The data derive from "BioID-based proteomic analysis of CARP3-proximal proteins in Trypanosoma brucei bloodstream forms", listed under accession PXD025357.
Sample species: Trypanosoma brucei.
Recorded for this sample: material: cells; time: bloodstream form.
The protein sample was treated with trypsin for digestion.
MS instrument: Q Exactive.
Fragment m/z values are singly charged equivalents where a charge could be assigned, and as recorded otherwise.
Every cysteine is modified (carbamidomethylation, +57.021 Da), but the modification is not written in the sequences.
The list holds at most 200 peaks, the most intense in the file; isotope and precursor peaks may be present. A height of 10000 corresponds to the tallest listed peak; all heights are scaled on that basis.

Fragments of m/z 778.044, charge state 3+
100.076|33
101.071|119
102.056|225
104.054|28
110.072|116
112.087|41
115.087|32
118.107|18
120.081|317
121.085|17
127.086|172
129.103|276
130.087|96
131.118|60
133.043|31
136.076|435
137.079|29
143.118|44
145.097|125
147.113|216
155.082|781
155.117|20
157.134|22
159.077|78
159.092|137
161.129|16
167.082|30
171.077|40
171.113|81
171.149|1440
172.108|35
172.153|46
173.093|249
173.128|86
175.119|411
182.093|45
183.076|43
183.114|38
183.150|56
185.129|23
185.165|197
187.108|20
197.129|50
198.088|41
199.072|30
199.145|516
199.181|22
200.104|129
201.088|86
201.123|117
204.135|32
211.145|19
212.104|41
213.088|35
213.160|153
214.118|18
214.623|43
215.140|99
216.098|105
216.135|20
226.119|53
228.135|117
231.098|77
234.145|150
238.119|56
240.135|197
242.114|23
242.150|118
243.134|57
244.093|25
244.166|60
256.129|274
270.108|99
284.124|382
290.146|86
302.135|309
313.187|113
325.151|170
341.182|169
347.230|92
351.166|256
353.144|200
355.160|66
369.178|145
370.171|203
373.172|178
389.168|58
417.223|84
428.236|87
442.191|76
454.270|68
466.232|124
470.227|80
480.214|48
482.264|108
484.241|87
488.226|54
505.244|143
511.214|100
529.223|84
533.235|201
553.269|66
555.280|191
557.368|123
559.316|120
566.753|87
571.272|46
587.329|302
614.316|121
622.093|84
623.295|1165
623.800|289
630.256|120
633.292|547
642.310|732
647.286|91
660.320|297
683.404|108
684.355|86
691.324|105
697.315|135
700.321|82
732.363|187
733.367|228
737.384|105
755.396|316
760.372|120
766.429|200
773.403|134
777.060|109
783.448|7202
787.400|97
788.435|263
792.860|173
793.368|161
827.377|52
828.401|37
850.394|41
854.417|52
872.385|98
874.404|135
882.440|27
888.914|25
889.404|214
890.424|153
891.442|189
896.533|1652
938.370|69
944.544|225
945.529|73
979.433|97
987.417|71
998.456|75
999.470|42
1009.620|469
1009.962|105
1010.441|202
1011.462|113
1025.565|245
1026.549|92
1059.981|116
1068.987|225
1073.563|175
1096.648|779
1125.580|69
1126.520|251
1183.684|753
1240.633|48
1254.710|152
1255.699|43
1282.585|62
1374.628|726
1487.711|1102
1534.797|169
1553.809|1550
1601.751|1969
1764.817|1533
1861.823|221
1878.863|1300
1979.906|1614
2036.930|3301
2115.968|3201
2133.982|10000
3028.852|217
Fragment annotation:
| m/z | ion |
|---|---|
| 175.119 | y(1) |
| 428.236 | y(3) |
| 214.623 | y(3)(2+) |
| 566.753 | y(9)(2+) |
| 623.295 | y(10)(2+) |
| 1374.628 | y(11) |
| 1487.711 | y(12) |
| 1601.751 | y(13) |
| 1764.817 | y(14) |
| 1878.863 | y(15) |
| 1979.906 | y(16) |
| 2036.930 | y(17) |
| 2133.982 | y(18) |
| 199.145 | b(2) |
| 454.270 | b(5) |
| 827.377 | y(7)-NH3 |
| 987.417 | y(8)-NH3 |
| 792.860 | y(13)-NH3(2+) |
| 874.404 | y(14)-NH3(2+) |
| 1861.823 | y(15)-NH3 |
| 2115.968 | y(18)-H2O |
| 171.149 | a(2) |
| 127.086 | internal PG-CO |
| 155.082 | internal PG |
| 159.077 | internal GT |
| 197.129 | internal VP |
| 198.088 | internal TN-H2O |
| 215.140 | internal LE-CO |
| 216.098 | internal TN |
| 228.135 | internal NL |
| 238.119 | internal PGT-H2O |
| 242.150 | internal IQ |
| 243.134 | internal LE |
| 256.129 | internal PGT |
| 370.171 | internal PGTN |
| 505.244 | internal NYNL |
| 533.235 | internal PGTNY |
| 101.071 | Imm-Q |
| 102.056 | Imm-E |
| 104.054 | Imm-M |
| 112.087 | Imm-R-NH3 |
| 133.043 | Imm-C(cam) |
| 136.076 | Imm-Y |
| 137.079 | Imm-Y isotope |
| 172.153 | a(2) isotope |
| 623.800 | y(10)(2+) isotope |
| 793.368 | y(13)-NH3(2+) isotope |
Top candidate: VVPGTNYNLEIQCGMIDD(-h2o)RR
Certainty: 0.40
Alternatives: VVPGTNYNLEIQCGMID(-h2o)DRR (prob. 0.40)
The fragments leave the site open.
From protein: Sodium stibogluconate resistance protein (Tb07.27E10.660, Q57ZF5)
Precursor neutral mass: 2331.110 Da